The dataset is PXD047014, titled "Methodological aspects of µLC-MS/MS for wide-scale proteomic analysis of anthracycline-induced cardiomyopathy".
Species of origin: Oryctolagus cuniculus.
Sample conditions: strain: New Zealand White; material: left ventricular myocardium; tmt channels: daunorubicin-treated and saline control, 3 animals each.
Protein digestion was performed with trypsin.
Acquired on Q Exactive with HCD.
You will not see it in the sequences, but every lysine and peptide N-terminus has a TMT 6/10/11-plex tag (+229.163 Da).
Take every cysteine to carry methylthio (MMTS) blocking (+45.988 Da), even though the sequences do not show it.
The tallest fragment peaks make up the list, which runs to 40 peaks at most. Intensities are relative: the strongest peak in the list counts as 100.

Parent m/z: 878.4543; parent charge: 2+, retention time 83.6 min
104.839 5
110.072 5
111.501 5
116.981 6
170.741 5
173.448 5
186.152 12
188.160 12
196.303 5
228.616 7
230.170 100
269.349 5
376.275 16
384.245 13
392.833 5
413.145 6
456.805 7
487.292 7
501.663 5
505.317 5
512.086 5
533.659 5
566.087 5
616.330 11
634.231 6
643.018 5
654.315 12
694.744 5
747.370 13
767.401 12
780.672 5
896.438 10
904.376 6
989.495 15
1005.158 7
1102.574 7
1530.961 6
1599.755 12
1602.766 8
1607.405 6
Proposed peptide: PGMTMIEICEK
Probability: 0.99
Modifications: only the fixed ones
Chemical formula: C69[13C]8H132N14[15N]2O21S4
Calculated mass: 1754.8845 Da
Mass error: +5.4 ppm
Bond coverage: 8 of 10
From protein: Methionine aminopeptidase 2 (METAP2, G1U6X4)
Precursor neutral mass: 1754.894 Da
Residues whose order the peaks leave open: P1-G2, M3-T4
Labelled peaks:
* 376.275 = y1
* 505.317 = y2
* 654.315 = y3
* 767.401 = y4
* 896.438 = y5
* 384.245 = b2
* 616.330 = b4
* 747.370 = b5
* 989.495 = b7
* 1102.574 = b8
* 487.292 = a3
* 230.170 = intact tag